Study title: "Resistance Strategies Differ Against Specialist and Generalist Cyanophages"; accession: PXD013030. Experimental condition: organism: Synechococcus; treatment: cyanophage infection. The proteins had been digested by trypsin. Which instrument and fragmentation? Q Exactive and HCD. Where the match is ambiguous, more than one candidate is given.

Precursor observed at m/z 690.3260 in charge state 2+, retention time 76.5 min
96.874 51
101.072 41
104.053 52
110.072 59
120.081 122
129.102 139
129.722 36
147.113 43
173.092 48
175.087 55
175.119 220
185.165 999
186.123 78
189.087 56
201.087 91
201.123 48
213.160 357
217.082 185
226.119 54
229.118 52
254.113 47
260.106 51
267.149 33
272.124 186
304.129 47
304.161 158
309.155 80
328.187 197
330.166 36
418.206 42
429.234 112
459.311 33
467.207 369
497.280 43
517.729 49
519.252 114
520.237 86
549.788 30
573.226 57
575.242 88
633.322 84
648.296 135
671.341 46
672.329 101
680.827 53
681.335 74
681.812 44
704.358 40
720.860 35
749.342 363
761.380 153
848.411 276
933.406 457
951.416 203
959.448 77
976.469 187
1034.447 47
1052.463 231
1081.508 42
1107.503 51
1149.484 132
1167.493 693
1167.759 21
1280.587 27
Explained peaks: 175.119 [y1]; 185.165 [a2]; 189.087 [internal DT-CO]; 201.123 [internal ID-CO]; 213.160 [b2]; 217.082 [internal DT]; 229.118 [internal ID]; 304.129 [internal TW[Oxidation]]; 304.161 [y2]; 328.187 [b3]; 330.166 [internal IDT]; 418.206 [y3]; 429.234 [b4]; 467.207 [y7-H2O^2+]; 517.729 [y8-H2O^2+]; 519.252 [y4]; 575.242 [y9-H2O^2+]; 648.296 [y5]; 681.812 [p-NH3^2+]; 749.342 [y6]; 933.406 [y7-H2O]; 951.416 [y7]; 1034.447 [y8-H2O]; 1052.463 [y8]; 1149.484 [y9-H2O]; 1167.493 [y9]; 1280.587 [y10]
First choice: VIDTW[Oxidation]TETNER (confidence 0.90)
Modifications: oxidation on W5
Molecular formula: C58H90N16O23
Mass error: +0.7 ppm
Share of listed intensity explained: 66%